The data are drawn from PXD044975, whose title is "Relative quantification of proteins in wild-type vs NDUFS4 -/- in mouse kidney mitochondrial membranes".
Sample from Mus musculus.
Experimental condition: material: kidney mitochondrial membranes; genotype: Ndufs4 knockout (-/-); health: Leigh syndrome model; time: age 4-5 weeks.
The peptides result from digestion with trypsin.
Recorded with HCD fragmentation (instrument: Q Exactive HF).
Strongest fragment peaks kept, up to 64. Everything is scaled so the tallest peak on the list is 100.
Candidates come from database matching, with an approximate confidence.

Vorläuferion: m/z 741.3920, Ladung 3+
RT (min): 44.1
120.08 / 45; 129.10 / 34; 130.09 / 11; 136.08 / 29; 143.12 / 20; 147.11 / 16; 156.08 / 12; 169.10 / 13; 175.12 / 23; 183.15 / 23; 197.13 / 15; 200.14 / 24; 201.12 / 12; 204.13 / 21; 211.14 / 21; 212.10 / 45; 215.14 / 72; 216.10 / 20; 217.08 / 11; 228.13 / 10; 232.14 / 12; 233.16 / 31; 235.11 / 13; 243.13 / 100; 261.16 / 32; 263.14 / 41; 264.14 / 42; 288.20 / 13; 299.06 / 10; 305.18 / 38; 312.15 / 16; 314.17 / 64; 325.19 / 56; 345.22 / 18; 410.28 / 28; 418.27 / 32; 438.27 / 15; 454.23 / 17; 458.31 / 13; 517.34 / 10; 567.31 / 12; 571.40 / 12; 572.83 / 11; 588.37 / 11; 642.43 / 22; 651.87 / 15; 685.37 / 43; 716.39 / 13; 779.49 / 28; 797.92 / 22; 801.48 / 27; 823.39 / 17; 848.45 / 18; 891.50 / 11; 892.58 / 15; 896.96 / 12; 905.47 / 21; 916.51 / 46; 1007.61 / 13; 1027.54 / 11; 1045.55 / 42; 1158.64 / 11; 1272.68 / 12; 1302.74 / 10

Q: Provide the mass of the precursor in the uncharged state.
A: 2221.154 Da = 3 × (m/z − 1.00728).

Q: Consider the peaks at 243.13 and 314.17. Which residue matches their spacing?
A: The two peaks differ by 71.04; this matches alanine (A), residue mass 71.04.

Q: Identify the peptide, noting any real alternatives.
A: {"LEAVNTYEGTHDIHALILGR": "99%"}

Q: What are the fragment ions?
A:
b2: 243.13
a2: 215.14
b3: 314.17
Y immonium: 136.08
y7: 779.49
y1: 175.12
y6: 642.43
y14++: 797.92
y16++: 905.47
y15++: 848.45
y3: 345.22
y12++: 651.87
y9: 1007.61
y4: 458.31
y13++: 716.39
y2: 232.14
y16-NH3++: 896.96
y5: 571.40
y10++: 572.83
y12: 1302.74

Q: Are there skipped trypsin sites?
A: None.

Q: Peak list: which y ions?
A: y1, y2, y3, y4, y5, y6, y7, y9, y10, y12, y13, y14, y15 and y16.